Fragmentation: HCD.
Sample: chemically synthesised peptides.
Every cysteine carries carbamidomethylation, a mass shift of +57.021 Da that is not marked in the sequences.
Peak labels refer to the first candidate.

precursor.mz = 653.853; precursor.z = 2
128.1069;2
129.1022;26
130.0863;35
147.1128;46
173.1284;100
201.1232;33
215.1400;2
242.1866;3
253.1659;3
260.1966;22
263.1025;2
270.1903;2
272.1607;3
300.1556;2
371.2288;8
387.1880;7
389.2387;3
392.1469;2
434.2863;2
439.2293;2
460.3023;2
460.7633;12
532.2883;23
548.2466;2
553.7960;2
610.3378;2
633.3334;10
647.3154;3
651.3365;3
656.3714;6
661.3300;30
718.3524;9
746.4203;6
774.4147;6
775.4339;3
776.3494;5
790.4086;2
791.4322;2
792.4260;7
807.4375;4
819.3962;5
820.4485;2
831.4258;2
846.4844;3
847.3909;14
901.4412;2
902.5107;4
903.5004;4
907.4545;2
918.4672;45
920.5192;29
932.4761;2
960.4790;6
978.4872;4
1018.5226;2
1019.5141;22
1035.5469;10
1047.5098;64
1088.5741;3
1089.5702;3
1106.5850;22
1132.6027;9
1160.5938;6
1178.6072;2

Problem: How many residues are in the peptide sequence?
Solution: 11 residues in total.

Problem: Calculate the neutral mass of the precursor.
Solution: First m/z − 1.00728, then × 2: 1305.691 Da.

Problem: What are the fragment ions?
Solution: 147.1128 -> y_1 +K, 260.1966 -> y_2 +I, 389.2387 -> y_3 +E, 651.3365 -> y_5 +FD, 807.4375 -> y_6 +R, 920.5192 -> y_7 +I, 460.7633 -> y_7^2, 1035.5469 -> y_8 +D, 1106.5850 -> y_9 +A, 553.7960 -> y_9^2, 610.3378 -> y_10^2 +L, 201.1232 -> b_2 +SL, 272.1607 -> b_3 +A, 387.1880 -> b_4 +D, 656.3714 -> b_6 +IR, 918.4672 -> b_8 +FD, 1047.5098 -> b_9 +E, 1160.5938 -> b_10 +I, 129.1022 -> y_1-H2O, 130.0863 -> y_1-NH3, 242.1866 -> y_2-H2O, 371.2288 -> y_3-H2O, 790.4086 -> y_6-NH3, 902.5107 -> y_7-H2O, 903.5004 -> y_7-NH3, 1018.5226 -> y_8-NH3, 1088.5741 -> y_9-H2O, 901.4412 -> b_8-NH3, 173.1284 -> a_2, 1019.5141 -> a_9, 1132.6027 -> a_10, 263.1025 -> int. FD, 270.1903 -> int. IR, 300.1556 -> int. LAD, 392.1469 -> int. FDE, 532.2883 -> int. DIRF, 548.2466 -> int. RFDE, 1089.5702 -> y_9-H2O isotope

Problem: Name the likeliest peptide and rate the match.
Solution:
1. SLADIRFDEIK [99%]

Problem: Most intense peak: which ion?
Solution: That peak, m/z 173.1284, is a_2: the first 2 residues (SL), charge 1+, minus CO.

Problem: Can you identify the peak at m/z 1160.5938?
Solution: Assignment for m/z 1160.5938: b_10, i.e. the first 10 residues (SLADIRFDEI), charge 1+.

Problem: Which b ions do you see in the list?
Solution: b2, b3, b4, b6, b8, b9 and b10.